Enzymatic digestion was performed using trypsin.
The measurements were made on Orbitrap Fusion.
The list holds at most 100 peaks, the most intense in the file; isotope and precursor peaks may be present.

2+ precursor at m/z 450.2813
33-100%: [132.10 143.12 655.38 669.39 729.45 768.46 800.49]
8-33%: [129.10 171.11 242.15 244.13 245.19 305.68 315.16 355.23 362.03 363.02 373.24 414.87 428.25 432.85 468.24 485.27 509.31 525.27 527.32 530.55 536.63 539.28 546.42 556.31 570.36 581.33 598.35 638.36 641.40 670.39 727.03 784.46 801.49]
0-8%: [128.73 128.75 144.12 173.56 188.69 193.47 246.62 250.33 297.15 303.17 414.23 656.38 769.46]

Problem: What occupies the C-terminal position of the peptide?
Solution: L/I (leucine or isoleucine).

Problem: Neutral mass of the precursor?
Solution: The expression (m/z − 1.00728) × 2 evaluates to 898.548 Da.

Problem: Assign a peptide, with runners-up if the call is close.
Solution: VADKIQLI (high)

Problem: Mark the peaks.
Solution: [(800.49, "y7+"), (729.45, "y6+"), (655.38, "b6+"), (143.12, "a2+"), (132.10, "y1+"), (768.46, "b7+"), (171.11, "b2+"), (355.23, "y3-H2O+"), (509.31, "b5-H2O+"), (315.16, "ADK internal"), (245.19, "y2+"), (527.32, "b5+"), (428.25, "ADKI internal"), (242.15, "IQ internal"), (373.24, "y3+"), (485.27, "DKIQ internal"), (801.49, "y7+ isotope"), (244.13, "DK internal"), (414.23, "b4+"), (769.46, "b7+ isotope"), (144.12, "a2+ isotope"), (656.38, "b6+ isotope")]

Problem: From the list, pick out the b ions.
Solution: b2, b4, b5, b6 and b7.